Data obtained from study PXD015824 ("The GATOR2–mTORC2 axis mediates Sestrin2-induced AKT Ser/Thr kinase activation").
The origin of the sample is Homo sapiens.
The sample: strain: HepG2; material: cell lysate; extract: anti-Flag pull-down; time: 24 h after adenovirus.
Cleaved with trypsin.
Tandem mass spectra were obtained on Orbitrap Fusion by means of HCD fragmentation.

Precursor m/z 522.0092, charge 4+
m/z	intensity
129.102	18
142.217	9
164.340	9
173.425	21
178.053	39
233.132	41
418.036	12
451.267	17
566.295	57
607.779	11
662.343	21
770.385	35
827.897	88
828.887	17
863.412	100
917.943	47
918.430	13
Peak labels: 451.267 is y3; 566.295 is y4; 662.343 is y10 2+; 770.385 is y12 2+; 827.897 is y13 2+; 863.412 is y14 2+; 233.132 is a2
Candidate sequences:
1. M[Oxidation]IVADSEC[Carbamidomethyl]RAELKDYLR (confidence 0.90)
Error: +2.2 ppm
Intensity explained: 65%
Source protein: Sestrin-2 (SESN2, P58004)
Protein's organism: Homo sapiens
Neutral mass: 2084.008 Da